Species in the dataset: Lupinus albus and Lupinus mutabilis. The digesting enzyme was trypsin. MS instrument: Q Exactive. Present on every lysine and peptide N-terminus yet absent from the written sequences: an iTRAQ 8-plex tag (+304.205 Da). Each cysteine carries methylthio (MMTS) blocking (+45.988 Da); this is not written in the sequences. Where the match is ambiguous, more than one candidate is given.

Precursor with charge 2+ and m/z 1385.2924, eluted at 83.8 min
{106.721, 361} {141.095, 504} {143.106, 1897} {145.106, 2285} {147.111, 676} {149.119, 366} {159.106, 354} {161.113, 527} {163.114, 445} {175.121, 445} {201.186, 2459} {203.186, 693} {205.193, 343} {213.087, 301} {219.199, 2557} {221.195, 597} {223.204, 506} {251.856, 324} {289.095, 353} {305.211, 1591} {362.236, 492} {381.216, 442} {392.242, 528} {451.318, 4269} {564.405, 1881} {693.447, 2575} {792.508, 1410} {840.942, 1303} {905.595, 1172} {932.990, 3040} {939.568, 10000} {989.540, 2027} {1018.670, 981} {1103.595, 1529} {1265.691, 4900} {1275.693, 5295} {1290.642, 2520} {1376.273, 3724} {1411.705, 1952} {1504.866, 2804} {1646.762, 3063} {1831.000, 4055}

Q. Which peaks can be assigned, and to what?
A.
  939.57 b3
  1265.69 b6
  451.32 y1
  1831.00 y14
  1376.27 parent-H2O++
  932.99 b12++
  1504.87 y11
  693.45 y3
  989.54 b13++
  564.41 y2
  305.21 tag ion
  1103.60 b15++
  792.51 y4
  840.94 b10++
  905.60 y5
  1018.67 y6
  392.24 b1
  213.09 int(DP)

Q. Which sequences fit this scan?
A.
#1 SKDPNDGTEQALLVELK (0.99)

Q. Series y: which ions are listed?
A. y1, y2, y3, y4, y5, y6, y11 and y14.